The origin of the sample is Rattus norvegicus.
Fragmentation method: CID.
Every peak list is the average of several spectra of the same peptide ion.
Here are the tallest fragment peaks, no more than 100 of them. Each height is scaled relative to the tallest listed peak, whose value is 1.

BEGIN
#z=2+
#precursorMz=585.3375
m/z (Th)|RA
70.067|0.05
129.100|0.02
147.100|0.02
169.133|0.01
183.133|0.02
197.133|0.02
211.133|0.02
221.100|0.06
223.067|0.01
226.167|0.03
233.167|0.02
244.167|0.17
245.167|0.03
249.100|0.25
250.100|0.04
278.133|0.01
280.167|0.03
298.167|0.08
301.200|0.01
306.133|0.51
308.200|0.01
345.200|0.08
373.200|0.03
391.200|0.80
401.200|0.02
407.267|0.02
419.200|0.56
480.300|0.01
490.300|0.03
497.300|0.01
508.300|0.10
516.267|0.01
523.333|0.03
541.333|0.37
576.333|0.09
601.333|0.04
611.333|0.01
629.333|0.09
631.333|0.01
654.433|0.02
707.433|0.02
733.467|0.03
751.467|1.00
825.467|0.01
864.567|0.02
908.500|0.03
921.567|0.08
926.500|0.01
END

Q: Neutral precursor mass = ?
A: M = (m/z − 1.00728) × 2 = 1168.660 Da.

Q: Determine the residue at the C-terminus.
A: Lysine, i.e. K.

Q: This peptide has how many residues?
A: Residue count: 11.

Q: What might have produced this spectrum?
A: Q(pyro)HGIPIPVTPK (99%)

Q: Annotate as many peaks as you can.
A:
244.167 → y2
345.200 → y3
541.333 → y5
654.433 → y6
751.467 → y7
864.567 → y8
921.567 → y9
249.100 → b2
419.200 → b4
516.267 → b5
629.333 → b6
825.467 → b8
926.500 → b9
129.100 → y1-H2O
523.333 → y5-H2O
733.467 → y7-H2O
401.200 → b4-H2O
611.333 → b6-H2O
908.500 → b9-H2O
221.100 → a2
278.133 → a3
576.333 → precursor-H2O(2+)
308.200 → internal-PIP
407.267 → internal-PIPV
70.067 → Imm-P
245.167 → y2 13C
250.100 → b2 13C

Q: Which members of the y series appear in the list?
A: y2, y3, y5, y6, y7, y8 and y9.

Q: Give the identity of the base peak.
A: The ion at m/z 751.467 is y7, corresponding to the last 7 residues (PIPVTPK), charge 1+.

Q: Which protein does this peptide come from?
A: Argininosuccinate synthase (Ass1, P09034), residues 166 to 176.